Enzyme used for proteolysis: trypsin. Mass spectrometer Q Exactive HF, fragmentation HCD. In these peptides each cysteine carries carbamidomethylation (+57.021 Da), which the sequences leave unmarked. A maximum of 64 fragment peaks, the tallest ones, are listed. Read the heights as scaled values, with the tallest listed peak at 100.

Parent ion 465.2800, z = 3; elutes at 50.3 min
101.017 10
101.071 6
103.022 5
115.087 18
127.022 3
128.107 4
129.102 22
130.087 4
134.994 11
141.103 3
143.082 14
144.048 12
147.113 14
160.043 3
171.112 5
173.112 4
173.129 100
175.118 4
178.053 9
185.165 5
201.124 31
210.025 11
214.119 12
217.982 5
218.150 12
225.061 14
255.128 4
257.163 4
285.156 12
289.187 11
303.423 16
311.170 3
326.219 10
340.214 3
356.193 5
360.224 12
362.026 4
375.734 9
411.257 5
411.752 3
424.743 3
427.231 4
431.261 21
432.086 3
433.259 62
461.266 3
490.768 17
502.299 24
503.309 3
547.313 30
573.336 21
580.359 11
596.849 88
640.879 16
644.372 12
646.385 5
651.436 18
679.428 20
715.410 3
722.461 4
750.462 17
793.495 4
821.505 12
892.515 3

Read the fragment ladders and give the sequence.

The precursor sits at m/z 465.2800 with charge 3+, so the neutral mass is 1392.818 Da.

Stepping through the y ions from the C-terminus, beginning from water plus a proton (19.018):
y1 147.113: +128.095 = K
y2 218.150: +71.037 = A
y3 289.187: +71.037 = A
y4 360.224: +71.037 = A
y5 431.261: +71.037 = A
y6 502.299: +71.038 = A
y7 573.336: +71.037 = A
y8 644.372: +71.036 = A
y9 715.410: +71.038 = A
From the last y ion up to MH+: 678.42 = a gap of unknown composition

For the b series, read from the N-terminus and start from a proton (1.007):
b2 171.112: +170.105 = possibly A + V, or G + L/I (order not shown)
b? 580.359: +409.247 = a gap of unknown composition
b? 679.428: +99.069 = V
b? 750.462: +71.034 = A
b? 821.505: +71.043 = A

The steps fix [gap 170.105][gap 409.247]VAAAAAAAAK, where a mass stands for residues that they leave open.

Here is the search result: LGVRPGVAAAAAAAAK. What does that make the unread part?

The gap of 170.105 is LG, calculated 170.106.
The gap of 409.247 is VRPG, calculated 409.244.
Calculated mass 1392.820 Da; observed 1392.818 Da.

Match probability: 0.99
Fragment ions:
147.113 y1
218.150 y2
289.187 y3
360.224 y4
431.261 y5
502.299 y6
573.336 y7
644.372 y8
715.410 y9
640.879 y15 2+
171.112 b2
580.359 b6
679.428 b7
340.214 b7 2+
750.462 b8
375.734 b8 2+
821.505 b9
411.257 b9 2+
129.102 y1-H2O
130.087 y1-NH3
201.124 y2-NH3
214.119 int AAA
285.156 int AAAA